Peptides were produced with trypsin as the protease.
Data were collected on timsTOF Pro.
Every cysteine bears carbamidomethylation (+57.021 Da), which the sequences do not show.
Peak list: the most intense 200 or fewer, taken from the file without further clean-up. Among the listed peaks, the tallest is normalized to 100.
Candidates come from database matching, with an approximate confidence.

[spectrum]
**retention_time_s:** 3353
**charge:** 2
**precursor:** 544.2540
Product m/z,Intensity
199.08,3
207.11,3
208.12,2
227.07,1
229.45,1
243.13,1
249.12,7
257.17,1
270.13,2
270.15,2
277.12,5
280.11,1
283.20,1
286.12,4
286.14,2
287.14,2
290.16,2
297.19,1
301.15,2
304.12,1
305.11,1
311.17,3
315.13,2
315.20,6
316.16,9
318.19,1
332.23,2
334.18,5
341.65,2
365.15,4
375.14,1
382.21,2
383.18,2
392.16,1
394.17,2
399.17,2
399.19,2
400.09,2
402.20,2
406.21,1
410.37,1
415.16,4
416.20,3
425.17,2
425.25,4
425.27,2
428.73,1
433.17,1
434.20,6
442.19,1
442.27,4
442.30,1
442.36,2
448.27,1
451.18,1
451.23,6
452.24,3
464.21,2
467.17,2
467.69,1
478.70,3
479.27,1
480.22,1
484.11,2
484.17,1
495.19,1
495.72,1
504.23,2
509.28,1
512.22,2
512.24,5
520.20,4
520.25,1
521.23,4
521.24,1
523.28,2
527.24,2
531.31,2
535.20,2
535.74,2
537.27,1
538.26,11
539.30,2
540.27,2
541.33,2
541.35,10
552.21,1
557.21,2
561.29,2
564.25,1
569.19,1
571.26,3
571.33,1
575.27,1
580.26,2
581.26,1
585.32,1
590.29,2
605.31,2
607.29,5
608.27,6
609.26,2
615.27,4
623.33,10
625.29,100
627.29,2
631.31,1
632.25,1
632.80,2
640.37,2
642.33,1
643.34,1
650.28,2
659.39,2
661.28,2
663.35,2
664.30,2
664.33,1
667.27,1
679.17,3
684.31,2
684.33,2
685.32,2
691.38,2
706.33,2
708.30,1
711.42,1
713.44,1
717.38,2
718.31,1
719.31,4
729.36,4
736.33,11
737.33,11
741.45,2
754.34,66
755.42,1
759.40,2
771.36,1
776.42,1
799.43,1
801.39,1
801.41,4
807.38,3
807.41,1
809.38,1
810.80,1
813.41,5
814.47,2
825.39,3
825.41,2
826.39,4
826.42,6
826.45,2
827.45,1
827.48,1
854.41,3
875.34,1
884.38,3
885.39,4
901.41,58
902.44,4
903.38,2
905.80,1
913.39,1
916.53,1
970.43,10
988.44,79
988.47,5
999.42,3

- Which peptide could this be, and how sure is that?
    VSFESSFER (confidence 0.99)

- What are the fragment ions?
  y3 451.23
y4 538.26
y5 625.29
y6 754.34
y7 901.41
y8 988.44
b8 913.39
y2-NH3 287.14
y3-NH3 434.20
y4-H2O 520.25
y4-NH3 521.24
y5-H2O 607.29
y5-NH3 608.27
y6-H2O 736.33
y7-NH3 884.38
y8-H2O 970.43
b3-H2O 316.16
precursor-NH3++ 535.74
int FE-CO 249.12
int FE 277.12

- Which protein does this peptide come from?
  Uncharacterized peptidase C18A7.01 (SPBC18A7.01, Q9UUD8), residues 2 to 10.

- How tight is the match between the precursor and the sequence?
  The error is -4.4 ppm relative to the theoretical m/z of 544.2564.

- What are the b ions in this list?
  b8.